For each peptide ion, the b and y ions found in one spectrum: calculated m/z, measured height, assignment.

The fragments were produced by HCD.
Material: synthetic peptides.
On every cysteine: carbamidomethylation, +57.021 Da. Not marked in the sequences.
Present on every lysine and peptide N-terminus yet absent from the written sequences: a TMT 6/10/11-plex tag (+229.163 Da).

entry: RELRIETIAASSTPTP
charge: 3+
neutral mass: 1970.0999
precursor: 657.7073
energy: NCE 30
       m/z  intensité attribution
--------------------------------
  116.0706         75         y1
  217.1183          5         y2
  314.1711         29         y3
  386.2713          2         b1
  415.2187          2         y4
  513.8165          3       b6²⁺
  515.3139          3         b2
  564.3403          5       b7²⁺
  620.8824          3       b8²⁺
  628.3979          1         b3
  656.4009          6       b9²⁺
  691.9195         10      b10²⁺
  735.4355         13      b11²⁺
  778.9515         20      b12²⁺
  829.4753        100      b13²⁺
  878.0018          2      b14²⁺
  928.5256         52      b15²⁺

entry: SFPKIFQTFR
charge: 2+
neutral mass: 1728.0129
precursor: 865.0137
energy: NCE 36
       m/z  intensité attribution
--------------------------------
  175.1190         75         y1
  317.2022         87         b1
  322.1874         17         y2
  423.2350         16         y3
  464.2707         59         b2
  551.2936         13         y4
  589.8705         18       b6²⁺
  633.3820         58       y8²⁺
  653.8998         26       b7²⁺
  698.3621         21         y5
  704.4236         20       b8²⁺
  706.9162         35       y9²⁺
  777.9579         13       b9²⁺
  811.4461         31         y6
  918.5813         24         b4
 1031.6654         11         b5
 1168.7040          9         y7
 1178.7338         12         b6
 1265.7567        100         y8
 1412.8252         28         y9
 1554.9084         31         b9

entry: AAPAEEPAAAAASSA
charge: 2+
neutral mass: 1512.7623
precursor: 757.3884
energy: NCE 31
       m/z  intensité attribution
--------------------------------
  177.0870          5         y2
  264.1190          5         y3
  301.2073         15         b1
  335.1561          3         y4
  372.2444         12         b2
  406.1932          3         y5
  469.2972          3         b3
  540.3343         15         b4
  669.3769         18         b5
  716.3574          4         y9
  798.4195        100         b6
  966.5094         14         b8
 1037.5465         15         b9
 1108.5836         11        b10
 1179.6207          8        b11

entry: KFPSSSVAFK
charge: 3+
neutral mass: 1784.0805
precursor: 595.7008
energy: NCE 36
       m/z  intensité attribution
--------------------------------
  294.2177         10       b1²⁺
  367.7519         15       b2²⁺
  376.2757         14         y1
  416.2783          2       b3²⁺
  459.7943          9       b4²⁺
  503.3103         11       b5²⁺
  523.3442         21         y2
  546.8263         29       b6²⁺
  594.3813         30         y3
  596.3605        100       b7²⁺
  631.8791         21       b8²⁺
  693.4497          8         y4
  705.4133          5       b9²⁺
  734.4965          5         b2
  780.4817          8         y5
  867.5137          7         y6
  918.5813          1         b4
  954.5458          5         y7
 1005.6133          2         b5
 1051.5985         16         y8
 1092.6454          4         b6
 1191.7137          3         b7
 1198.6670          6         y9
 1262.7509          4         b8
 1409.8193          1         b9